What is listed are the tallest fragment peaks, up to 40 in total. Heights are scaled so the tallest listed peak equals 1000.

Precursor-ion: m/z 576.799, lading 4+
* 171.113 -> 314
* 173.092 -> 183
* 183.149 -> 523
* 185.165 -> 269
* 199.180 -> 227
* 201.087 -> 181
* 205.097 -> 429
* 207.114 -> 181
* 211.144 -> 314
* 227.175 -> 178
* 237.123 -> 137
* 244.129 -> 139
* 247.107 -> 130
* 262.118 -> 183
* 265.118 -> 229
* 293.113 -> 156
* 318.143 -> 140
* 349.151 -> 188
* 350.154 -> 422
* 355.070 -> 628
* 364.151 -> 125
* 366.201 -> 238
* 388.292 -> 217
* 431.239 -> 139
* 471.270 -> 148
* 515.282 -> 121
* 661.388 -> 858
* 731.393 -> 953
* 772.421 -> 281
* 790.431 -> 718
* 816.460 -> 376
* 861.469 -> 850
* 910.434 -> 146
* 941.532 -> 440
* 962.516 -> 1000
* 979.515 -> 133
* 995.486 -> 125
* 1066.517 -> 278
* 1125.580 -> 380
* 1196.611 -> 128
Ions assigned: [(171.11, "b2"), (173.09, "int(TA)"), (201.09, "int(EA)"), (205.10, "int(GF)"), (237.12, "int(YT-CO)"), (244.13, "int(KD)"), (247.11, "int(YT-H2O)"), (265.12, "int(YT)"), (293.11, "int(YE)"), (364.15, "int(YEA)"), (388.29, "y3"), (431.24, "y8^2+"), (661.39, "y6"), (772.42, "y7-H2O"), (790.43, "y7"), (816.46, "b8"), (861.47, "y8"), (962.52, "y9"), (1125.58, "y10"), (1196.61, "y11")]
ID: LGVGFKDVYEAYTAEGTDKIK (0.99)
Elemental formula: C105H162N24O34 | Theoretical neutral mass: 2303.1685 Da | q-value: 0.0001 | Protein: Elongation factor 2 (fusA, A0A060HQK7) | Position in protein: 249-269 | Observed mass: 2303.167 Da

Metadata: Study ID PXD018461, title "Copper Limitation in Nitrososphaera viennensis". Biological source: Nitrososphaera viennensis EN76. The study examines how the soil ammonia-oxidizing archaeon Nitrososphaera viennensis responds to copper limitation induced by the chelator TETA. Transcriptomics compared copper-limited and copper-replete cultures. Proteomics covered only two copper-limited cultures harvested on day 13, with no control proteomes. Recorded for this sample: strain: EN76; material: cells; treatment: copper limitation (TETA chelator); time: 13 days; extract: TRIzol protein extract. Enzyme used for proteolysis: trypsin. Instrument for these spectra: Q Exactive Plus. The software merged each recognised isotope cluster into one peak at charge 1.